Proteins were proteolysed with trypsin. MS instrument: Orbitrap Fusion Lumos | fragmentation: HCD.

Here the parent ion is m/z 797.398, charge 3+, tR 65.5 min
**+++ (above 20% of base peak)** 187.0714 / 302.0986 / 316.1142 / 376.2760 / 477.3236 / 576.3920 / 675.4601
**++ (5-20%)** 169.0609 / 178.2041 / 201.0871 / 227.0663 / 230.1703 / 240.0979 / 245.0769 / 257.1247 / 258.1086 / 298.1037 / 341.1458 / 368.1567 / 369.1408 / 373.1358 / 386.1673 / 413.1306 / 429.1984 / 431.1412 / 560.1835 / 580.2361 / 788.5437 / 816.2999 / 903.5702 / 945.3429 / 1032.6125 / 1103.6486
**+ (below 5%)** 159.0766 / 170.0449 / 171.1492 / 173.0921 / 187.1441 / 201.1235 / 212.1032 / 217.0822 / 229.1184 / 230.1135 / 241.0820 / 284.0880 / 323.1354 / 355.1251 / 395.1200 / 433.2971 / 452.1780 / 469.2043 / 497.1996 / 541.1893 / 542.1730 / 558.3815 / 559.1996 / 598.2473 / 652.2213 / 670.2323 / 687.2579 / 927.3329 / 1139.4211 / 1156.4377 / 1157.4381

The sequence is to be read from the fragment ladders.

Precursor (3+) at m/z 797.398: neutral mass 2389.172 Da.

y ladder as read from the C-terminus, with water plus a proton (19.018) as the base:
y1 376.2760: +357.2582 = K(+229.16)
y2 477.3236: +101.0476 = T
y3 576.3920: +99.0684 = V
y4 675.4601: +99.0681 = V
y5 788.5437: +113.0836 = L/I
y6 903.5702: +115.0265 = D
y7 1032.6125: +129.0423 = E
y8 1103.6486: +71.0361 = A
Interval from the last y ion to the full peptide (MH+): 1286.53 = a gap, left open

b series, N-terminal residue first, counted from a proton (1.007):
b? 187.0714: +186.0641 = a gap consistent with W, or A + D, or E + G
b? 316.1142: +129.0428 = E
b? 431.1412: +115.0270 = D
b? 560.1835: +129.0423 = E
b? 816.2999: +256.1164 = a mass that would fit Q + Q
b? 945.3429: +129.0430 = E

b 945.3429 plus y 1103.6486 differs from the neutral mass plus two protons by 342.20 = a gap consistent with R + W

Combined: [gap 186.0641]EDE[gap 256.1164]E[gap 342.20]AEDLVVTK[+229.1629]. These steps give only the mass of each gap. Mass does not tell L from I, so L stands for either.

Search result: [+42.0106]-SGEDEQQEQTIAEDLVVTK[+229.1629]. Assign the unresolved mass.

Gap 186.0641 -> [+42.0106]-SG (186.064)
Gap 256.1164 -> QQ (256.117)
Gap 342.20 -> QTI (342.190)
Its calculated mass is 2389.170 Da, and the precursor gives 2389.172.

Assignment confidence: very strong, 99%
Assigned peaks: 376.2760 y1, 477.3236 y2, 576.3920 y3, 675.4601 y4, 788.5437 y5, 903.5702 y6, 1032.6125 y7, 1103.6486 y8, 187.0714 b2, 316.1142 b3, 431.1412 b4, 560.1835 b5, 816.2999 b7, 945.3429 b8, 558.3815 y3-H2O, 169.0609 b2-H2O, 298.1037 b3-H2O, 413.1306 b4-H2O, 542.1730 b5-H2O, 670.2323 b6-H2O, 927.3329 b8-H2O, 1156.4377 b10-H2O, 159.0766 a2, 173.0921 int. AE-CO, 201.0871 int. AE, 201.1235 int. VT, 212.1032 int. QT-H2O, 217.0822 int. ED-CO, 227.0663 int. ED-H2O, 229.1184 int. DL, 230.1135 int. QT, 240.0979 int. EQ-H2O, 245.0769 int. ED, 257.1247 int. QQ, 258.1086 int. EQ, 284.0880 int. GED-H2O, 302.0986 int. GED, 355.1251 int. DEQ-H2O, 368.1567 int. EQQ-H2O, 373.1358 int. DEQ, 386.1673 int. EQQ, 429.1984 int. IAED, 230.1703 intact tag, 1157.4381 b10-H2O iso1